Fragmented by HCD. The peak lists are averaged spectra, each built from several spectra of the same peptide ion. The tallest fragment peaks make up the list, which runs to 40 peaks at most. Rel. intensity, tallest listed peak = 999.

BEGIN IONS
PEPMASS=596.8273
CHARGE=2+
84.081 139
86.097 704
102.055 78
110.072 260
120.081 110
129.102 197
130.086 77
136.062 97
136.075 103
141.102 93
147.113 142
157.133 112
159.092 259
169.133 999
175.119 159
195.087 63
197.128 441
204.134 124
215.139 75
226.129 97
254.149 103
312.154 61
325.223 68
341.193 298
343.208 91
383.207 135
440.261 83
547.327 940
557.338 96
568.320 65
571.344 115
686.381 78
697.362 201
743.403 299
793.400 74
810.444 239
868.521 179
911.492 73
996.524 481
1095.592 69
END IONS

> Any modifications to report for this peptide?
None to report.

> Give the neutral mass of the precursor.
It is 1191.640 Da, since (m/z − 1.00728) × 2 gives that value.

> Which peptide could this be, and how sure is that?
1. PVWLEQVHGK (confidence 99%)

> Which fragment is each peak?
y1 (147.113), y2 (204.134), y3 (341.193), y4 (440.261), y5 (568.320), y6 (697.362), y7 (810.444), y8 (996.524), y9 (1095.592), b2 (197.128), b3 (383.207), y1-H2O (129.102), y1-NH3 (130.086), a2 (169.133), HG internal (195.087), imm. K-NH3 (84.081), imm. L/I (86.097), imm. E (102.055), imm. H (110.072), imm. W (159.092)

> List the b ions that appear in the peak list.
b2 and b3.